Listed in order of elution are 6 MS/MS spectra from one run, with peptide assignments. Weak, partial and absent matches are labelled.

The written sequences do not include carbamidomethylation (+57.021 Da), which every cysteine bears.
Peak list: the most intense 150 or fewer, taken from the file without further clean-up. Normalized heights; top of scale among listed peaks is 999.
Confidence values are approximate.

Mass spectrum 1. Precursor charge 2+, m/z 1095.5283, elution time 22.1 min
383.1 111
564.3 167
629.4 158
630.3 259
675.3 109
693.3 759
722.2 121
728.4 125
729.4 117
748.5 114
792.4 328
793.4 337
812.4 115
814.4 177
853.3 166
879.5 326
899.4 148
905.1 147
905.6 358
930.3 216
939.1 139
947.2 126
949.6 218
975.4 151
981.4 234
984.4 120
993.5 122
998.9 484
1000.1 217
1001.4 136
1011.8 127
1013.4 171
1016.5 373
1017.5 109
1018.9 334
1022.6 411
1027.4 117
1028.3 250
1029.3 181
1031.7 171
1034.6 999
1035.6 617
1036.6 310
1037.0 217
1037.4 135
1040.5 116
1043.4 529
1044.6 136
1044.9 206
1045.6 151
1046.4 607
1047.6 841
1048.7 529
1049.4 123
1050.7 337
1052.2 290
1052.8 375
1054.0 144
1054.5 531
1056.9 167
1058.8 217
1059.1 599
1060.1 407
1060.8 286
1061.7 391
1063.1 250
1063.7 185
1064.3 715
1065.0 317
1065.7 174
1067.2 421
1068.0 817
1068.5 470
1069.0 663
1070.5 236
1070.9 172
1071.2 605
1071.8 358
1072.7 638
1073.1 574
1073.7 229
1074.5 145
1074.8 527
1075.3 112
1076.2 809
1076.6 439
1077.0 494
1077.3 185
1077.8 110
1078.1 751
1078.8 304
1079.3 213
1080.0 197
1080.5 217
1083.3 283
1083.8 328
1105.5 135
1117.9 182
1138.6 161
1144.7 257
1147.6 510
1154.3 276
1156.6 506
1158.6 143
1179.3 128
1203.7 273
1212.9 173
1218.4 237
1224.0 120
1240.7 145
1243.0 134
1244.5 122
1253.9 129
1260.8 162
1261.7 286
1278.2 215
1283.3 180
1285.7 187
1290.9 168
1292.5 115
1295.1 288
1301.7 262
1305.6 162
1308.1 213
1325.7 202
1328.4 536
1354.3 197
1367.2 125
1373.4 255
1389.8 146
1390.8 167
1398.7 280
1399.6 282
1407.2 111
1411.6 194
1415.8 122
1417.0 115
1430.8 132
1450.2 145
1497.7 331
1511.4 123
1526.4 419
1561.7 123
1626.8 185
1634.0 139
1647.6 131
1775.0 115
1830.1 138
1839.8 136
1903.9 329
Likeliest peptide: VDQVDDEELIELVEM(ox)EIR [probable]
Calculated mass: 2189.0409 Da
Precursor mass error: +0.5 ppm
Order taken from the database: V1-E7, M15-R18
Fragment annotation: 564.3 = y4, 675.3 = y5-H2O, 693.3 = y5, 792.4 = y6, 905.6 = y7, 930.3 = b8, 1034.6 = y8, 1035.6 = y8 iso1, 1043.4 = b9, 1044.6 = b9 iso1, 1138.6 = b10-H2O, 1147.6 = y9, 1156.6 = b10, 1260.8 = y10, 1285.7 = b11, 1389.8 = y11, 1398.7 = b12, 1399.6 = b12 iso1, 1497.7 = b13, 1626.8 = b14

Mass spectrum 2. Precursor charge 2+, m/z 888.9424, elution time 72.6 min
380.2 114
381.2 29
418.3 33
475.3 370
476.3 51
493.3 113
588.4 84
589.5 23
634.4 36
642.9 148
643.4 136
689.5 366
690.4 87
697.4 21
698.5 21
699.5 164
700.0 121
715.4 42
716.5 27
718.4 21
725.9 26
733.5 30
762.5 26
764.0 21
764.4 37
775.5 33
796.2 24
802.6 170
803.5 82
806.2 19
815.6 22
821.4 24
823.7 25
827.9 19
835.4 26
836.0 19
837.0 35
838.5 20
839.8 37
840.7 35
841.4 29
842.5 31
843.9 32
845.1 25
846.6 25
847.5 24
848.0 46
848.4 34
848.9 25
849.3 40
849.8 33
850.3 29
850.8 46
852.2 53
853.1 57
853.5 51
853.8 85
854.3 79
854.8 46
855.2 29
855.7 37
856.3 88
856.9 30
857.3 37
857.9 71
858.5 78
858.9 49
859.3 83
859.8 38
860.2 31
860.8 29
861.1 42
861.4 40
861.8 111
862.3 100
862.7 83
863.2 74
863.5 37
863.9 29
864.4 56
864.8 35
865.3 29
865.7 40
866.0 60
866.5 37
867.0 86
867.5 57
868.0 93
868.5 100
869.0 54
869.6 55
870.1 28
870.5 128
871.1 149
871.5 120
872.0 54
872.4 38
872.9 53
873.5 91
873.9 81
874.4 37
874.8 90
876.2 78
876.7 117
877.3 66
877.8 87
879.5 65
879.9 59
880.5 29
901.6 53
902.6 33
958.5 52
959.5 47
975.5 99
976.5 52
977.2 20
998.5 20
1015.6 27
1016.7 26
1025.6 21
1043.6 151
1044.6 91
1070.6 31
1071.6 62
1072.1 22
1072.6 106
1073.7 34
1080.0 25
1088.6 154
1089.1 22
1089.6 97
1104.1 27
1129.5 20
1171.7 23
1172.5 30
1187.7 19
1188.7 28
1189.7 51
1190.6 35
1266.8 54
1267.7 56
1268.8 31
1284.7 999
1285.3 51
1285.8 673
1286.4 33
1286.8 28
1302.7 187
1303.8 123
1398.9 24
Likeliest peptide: SYELPDGNVITIGNER [secure]
Calculated mass: 1775.8690 Da
Precursor mass error: +0.7 ppm
Order taken from the database: S1-E3, P5-D6, N14-R16
Fragment annotation: 380.2 = b3, 381.2 = b3 iso1, 418.3 = y3, 475.3 = y4, 476.3 = y4 iso1, 493.3 = b4, 588.4 = y5, 589.5 = y5 iso1, 642.9 = y12^2+, 689.5 = y6, 690.4 = y6 iso1, 699.5 = y13^2+, 762.5 = b7, 802.6 = y7, 803.5 = y7 iso1, 858.5 = b8-H2O, 859.3 = b8-NH3, 901.6 = y8, 902.6 = y8 iso1, 958.5 = b9-NH3, 975.5 = b9, 976.5 = b9 iso1, 1015.6 = y9, 1070.6 = b10-H2O, 1071.6 = b10-NH3, 1072.6 = y10, 1073.7 = y10 iso1, 1088.6 = b10, 1171.7 = b11-H2O, 1189.7 = b11, 1190.6 = b11 iso1, 1267.7 = y12-NH3, 1268.8 = y12-NH3 iso1, 1284.7 = y12, 1302.7 = b12, 1303.8 = b12 iso1

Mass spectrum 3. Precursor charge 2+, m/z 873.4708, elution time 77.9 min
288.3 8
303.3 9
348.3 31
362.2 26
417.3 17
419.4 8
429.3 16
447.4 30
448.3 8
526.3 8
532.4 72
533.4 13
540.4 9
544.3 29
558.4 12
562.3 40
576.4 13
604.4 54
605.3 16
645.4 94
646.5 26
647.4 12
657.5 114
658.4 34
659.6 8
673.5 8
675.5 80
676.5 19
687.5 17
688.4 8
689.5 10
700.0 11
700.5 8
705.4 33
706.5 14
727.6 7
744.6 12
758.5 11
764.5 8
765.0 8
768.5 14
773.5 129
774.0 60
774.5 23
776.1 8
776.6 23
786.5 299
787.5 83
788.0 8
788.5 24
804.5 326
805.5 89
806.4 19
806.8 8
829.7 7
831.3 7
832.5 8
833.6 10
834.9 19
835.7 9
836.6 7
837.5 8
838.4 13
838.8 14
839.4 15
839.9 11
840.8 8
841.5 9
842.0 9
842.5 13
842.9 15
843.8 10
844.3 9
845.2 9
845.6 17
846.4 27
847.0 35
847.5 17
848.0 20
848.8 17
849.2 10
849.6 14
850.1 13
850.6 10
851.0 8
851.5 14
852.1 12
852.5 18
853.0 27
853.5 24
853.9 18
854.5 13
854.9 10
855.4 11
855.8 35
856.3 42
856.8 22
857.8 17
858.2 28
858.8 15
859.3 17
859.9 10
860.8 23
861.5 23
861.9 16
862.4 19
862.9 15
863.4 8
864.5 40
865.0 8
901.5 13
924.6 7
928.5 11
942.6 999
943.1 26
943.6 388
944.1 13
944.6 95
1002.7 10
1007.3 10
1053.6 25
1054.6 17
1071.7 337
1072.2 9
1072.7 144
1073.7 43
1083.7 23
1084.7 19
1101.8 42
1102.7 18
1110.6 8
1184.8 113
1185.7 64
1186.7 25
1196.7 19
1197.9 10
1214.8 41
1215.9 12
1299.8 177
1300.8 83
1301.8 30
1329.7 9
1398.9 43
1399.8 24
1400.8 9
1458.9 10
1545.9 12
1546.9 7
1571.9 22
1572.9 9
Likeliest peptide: SVFLDLEPTVIDEIR [secure]
Calculated mass: 1744.9247 Da
Precursor mass error: +1.3 ppm
Order taken from the database: S1-L4, P8-V10, D12-I14
Fragment annotation: 447.4 = b4, 448.3 = b4 iso1, 532.4 = y4, 533.4 = y4 iso1, 544.3 = b5-H2O, 562.3 = b5, 645.4 = y5, 646.5 = y5 iso1, 657.5 = b6-H2O, 675.5 = b6, 676.5 = b6 iso1, 776.6 = a7, 786.5 = b7-H2O, 787.5 = b7-H2O iso1, 804.5 = b7, 805.5 = b7 iso1, 864.5 = precursor-H2O^2+, 942.6 = y8, 1053.6 = y9-H2O, 1071.7 = y9, 1083.7 = b10-H2O, 1084.7 = b10-H2O iso1, 1101.8 = b10, 1102.7 = b10 iso1, 1184.8 = y10, 1185.7 = y10 iso1, 1214.8 = b11, 1215.9 = b11 iso1, 1299.8 = y11, 1300.8 = y11 iso1, 1571.9 = b14, 1572.9 = b14 iso1

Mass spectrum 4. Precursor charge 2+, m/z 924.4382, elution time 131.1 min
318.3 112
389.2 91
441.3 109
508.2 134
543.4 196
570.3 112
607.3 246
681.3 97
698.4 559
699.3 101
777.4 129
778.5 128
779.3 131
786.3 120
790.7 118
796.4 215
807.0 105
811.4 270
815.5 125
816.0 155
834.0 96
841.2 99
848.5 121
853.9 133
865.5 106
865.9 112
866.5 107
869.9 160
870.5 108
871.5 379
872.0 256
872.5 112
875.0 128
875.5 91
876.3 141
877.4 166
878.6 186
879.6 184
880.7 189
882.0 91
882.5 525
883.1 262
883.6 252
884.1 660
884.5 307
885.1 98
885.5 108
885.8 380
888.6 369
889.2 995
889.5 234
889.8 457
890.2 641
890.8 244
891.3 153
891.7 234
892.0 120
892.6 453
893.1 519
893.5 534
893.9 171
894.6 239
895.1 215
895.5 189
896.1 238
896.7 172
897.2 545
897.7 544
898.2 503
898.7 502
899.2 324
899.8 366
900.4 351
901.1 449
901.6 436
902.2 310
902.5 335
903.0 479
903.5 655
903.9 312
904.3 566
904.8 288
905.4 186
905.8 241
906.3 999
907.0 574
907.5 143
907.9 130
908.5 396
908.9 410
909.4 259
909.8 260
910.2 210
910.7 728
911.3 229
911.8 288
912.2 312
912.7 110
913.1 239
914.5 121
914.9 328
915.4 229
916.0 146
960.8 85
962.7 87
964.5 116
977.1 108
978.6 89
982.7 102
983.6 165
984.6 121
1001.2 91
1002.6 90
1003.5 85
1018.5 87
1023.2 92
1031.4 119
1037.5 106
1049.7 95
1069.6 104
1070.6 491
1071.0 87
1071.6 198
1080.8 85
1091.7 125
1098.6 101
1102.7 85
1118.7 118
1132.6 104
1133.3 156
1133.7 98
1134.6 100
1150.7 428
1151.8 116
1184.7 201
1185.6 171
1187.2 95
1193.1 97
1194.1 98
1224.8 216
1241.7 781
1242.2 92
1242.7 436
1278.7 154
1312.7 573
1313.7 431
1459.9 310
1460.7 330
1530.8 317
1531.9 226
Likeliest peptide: M(ox)AVAFAGNSTAIQEM(ox)FK [favoured]; or MAVSFAGNSTAIQEM(ox)FK [outside chance]
More than one peptide fits the precursor and some of the fragments.
Fragment annotation under the best match: 318.3 = b3, 389.2 = b4, 441.3 = y3, 570.3 = y4, 607.3 = b6, 698.4 = y5, 699.3 = y5 iso1, 811.4 = y6, 815.5 = y15^2+, 865.5 = b9 or y7-NH3, 882.5 = y7, 915.4 = precursor-H2O^2+, 983.6 = y8, 984.6 = y8 iso1, 1037.5 = b11, 1070.6 = y9, 1132.6 = b12-H2O, 1150.7 = b12, 1151.8 = b12 iso1, 1184.7 = y10, 1185.6 = y10 iso1, 1241.7 = y11, 1278.7 = b13, 1312.7 = y12, 1313.7 = y12 iso1, 1459.9 = y13, 1460.7 = y13 iso1, 1530.8 = y14, 1531.9 = y14 iso1

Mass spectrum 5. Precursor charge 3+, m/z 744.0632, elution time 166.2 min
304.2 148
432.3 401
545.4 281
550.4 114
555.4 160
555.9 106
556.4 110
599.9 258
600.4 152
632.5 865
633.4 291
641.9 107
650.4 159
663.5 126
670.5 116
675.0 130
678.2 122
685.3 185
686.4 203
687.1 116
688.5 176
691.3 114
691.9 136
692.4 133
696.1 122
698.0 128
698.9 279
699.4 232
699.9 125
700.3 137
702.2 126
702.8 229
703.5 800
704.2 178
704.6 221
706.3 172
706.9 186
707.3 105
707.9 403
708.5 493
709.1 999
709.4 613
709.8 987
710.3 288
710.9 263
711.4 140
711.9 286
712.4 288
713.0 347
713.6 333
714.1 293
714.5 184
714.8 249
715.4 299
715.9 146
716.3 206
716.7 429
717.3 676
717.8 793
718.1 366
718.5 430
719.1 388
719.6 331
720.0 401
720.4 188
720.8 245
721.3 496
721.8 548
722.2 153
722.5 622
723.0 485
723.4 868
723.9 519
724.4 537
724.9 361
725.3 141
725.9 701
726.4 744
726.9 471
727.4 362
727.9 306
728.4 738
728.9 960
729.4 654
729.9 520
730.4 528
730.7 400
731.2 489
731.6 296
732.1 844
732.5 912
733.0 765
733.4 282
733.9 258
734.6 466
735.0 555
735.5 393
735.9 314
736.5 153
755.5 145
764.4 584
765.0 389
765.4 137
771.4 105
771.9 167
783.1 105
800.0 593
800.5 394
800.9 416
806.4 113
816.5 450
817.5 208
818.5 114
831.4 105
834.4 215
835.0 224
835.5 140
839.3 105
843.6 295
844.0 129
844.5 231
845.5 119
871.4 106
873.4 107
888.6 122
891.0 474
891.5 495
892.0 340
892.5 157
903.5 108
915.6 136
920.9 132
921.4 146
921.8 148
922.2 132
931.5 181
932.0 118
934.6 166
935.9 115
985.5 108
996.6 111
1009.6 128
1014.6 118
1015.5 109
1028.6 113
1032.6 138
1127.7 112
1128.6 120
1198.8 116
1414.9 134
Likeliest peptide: IPSAVGYQPTLATDLASLQER [probable]
Calculated mass: 2229.1641 Da
Precursor mass error: +1.6 ppm
Order taken from the database: I1-Y7, Q8-L11, T13-L15
Fragment annotation: 304.2 = y2, 432.3 = y3, 545.4 = y4, 599.9 = b12^2+ or y11-H2O^2+, 632.5 = y5, 633.4 = y5 iso1, 650.4 = b13^2+ or y12-H2O^2+, 688.5 = b7, 703.5 = y6, 707.9 = y13^2+ or b14^2+, 764.4 = b15^2+, 771.9 = y14^2+, 800.0 = b16^2+, 816.5 = y7 or b8, 843.6 = b17^2+, 931.5 = y8 or y17^2+, 1014.6 = b10 or y9-H2O, 1028.6 = b20^2+, 1032.6 = y9, 1127.7 = b11, 1198.8 = b12, 1414.9 = y13 or b14

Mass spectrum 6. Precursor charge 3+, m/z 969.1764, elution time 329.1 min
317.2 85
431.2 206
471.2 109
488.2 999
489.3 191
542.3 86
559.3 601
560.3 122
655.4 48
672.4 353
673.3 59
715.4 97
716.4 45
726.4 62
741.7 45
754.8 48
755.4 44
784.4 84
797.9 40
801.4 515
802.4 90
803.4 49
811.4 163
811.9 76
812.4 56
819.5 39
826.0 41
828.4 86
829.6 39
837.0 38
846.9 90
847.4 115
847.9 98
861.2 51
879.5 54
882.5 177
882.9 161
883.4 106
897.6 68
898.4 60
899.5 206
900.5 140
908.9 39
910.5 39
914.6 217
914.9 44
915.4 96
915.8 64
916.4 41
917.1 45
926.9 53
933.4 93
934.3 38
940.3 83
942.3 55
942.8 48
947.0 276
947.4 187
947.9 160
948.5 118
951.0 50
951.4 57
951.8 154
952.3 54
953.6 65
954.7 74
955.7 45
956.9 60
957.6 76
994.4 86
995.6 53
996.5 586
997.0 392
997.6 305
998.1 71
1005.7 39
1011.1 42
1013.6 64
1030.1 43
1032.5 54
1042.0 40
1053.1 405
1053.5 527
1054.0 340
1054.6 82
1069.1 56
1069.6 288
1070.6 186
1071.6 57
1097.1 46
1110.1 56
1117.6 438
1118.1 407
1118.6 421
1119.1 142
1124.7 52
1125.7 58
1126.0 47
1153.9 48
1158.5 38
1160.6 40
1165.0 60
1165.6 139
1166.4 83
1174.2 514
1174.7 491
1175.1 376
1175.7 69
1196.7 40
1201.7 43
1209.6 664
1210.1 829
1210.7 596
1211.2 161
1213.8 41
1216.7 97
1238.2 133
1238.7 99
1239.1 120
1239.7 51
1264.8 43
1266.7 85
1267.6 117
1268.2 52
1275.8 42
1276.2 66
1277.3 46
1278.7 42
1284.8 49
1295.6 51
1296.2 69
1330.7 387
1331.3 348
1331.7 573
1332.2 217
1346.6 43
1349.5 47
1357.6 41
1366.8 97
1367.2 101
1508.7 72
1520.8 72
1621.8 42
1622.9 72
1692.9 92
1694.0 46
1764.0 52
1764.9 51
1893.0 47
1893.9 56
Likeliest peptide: VGAGAPVYLAAVM(ox)EYLAAEVLELAGNAAR [probable]
Calculated mass: 2904.5055 Da
Precursor mass error: +0.6 ppm
Order taken from the database: V1-A5, P6-Y8, A11-V12, E14-Y15, A28-R29
Fragment annotation: 317.2 = y3, 431.2 = y4, 471.2 = y5-NH3, 488.2 = y5, 489.3 = y5 iso1, 542.3 = y6-NH3, 559.3 = y6, 560.3 = y6 iso1, 655.4 = y7-NH3, 672.4 = y7, 673.3 = y7 iso1, 715.4 = b8, 716.4 = b8 iso1, 784.4 = y8-NH3, 801.4 = y8, 802.4 = y8 iso1, 811.4 = b16^2+, 828.4 = b9, 829.6 = b9 iso1, 847.4 = b17^2+, 882.5 = b18^2+, 899.5 = b10, 900.5 = b10 iso1, 914.6 = y9, 947.0 = b19^2+, 996.5 = b20^2+, 1013.6 = y10, 1053.5 = b21^2+, 1069.6 = b12, 1070.6 = b12 iso1, 1117.6 = b22^2+, 1124.7 = y11-H2O, 1174.2 = b23^2+, 1210.1 = b24^2+, 1213.8 = y12, 1216.7 = b13, 1238.2 = b25^2+, 1266.7 = y13-H2O or y24-H2O^2+, 1267.6 = y13-NH3 or y24-NH3^2+, 1275.8 = y24^2+, 1284.8 = y13, 1330.7 = b27^2+, 1508.7 = b15, 1621.8 = b16, 1692.9 = b17, 1694.0 = b17 iso1, 1764.0 = b18, 1764.9 = b18 iso1, 1893.0 = b19, 1893.9 = b19 iso1

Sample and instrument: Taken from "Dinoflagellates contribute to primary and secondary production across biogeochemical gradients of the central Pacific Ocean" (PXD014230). Metaproteomic study of protist (especially dinoflagellate) metabolism along a meridional transect of the central Pacific Ocean spanning oligotrophic to equatorial upwelling waters. Particulate biomass was collected by large-volume in situ pumps at several stations and depths from 20 to 1,900 m. Conditions of this sample: organism: marine plankton community; material: particulate biomass on filter; setting: 500 m depth; station: 5. The enzyme used for digestion was trypsin. MS instrument: Orbitrap Fusion. Fragments were measured at unit resolution, so match them within 0.5 m/z.